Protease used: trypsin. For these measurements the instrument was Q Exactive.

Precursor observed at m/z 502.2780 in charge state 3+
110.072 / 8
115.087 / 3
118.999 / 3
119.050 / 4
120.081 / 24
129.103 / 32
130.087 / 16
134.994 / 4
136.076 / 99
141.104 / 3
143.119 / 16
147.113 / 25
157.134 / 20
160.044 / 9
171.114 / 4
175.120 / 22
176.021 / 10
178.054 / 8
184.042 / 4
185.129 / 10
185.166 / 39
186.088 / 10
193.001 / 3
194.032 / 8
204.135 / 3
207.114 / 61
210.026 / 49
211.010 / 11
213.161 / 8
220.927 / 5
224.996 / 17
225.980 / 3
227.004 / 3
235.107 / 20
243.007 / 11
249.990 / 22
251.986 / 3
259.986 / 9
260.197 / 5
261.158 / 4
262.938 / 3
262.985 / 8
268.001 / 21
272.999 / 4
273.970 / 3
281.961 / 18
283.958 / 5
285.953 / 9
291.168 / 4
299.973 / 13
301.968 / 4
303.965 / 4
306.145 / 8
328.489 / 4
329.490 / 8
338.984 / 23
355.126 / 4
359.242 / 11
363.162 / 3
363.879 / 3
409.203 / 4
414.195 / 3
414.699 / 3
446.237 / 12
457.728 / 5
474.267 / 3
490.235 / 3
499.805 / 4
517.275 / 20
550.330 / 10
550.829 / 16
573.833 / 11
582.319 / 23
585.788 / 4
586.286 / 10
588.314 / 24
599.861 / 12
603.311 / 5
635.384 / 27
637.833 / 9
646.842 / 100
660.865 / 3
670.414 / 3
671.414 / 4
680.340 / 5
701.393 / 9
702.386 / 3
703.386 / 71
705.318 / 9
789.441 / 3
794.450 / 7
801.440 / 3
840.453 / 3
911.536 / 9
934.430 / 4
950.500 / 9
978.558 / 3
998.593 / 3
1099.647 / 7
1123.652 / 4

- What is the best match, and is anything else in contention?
  1. VLEGRPHIEDAIR | 99%

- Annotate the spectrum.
  m/z 175.12: y1
m/z 359.24: y3
m/z 474.27: y4
m/z 603.31: y5
m/z 582.32: y10++
m/z 646.84: y11++
m/z 703.39: y12++
m/z 213.16: b2
m/z 789.44: b7
m/z 586.29: y5-NH3
m/z 637.83: y11-H2O++
m/z 185.17: a2
m/z 110.07: immonium H

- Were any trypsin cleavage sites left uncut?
  The peptide contains none.

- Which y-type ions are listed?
  y1, y3, y4, y5, y10, y11 and y12.

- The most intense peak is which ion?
  What appears at m/z 646.842 is y11++, namely the last 11 residues (EGRPHIEDAIR), charge 2+.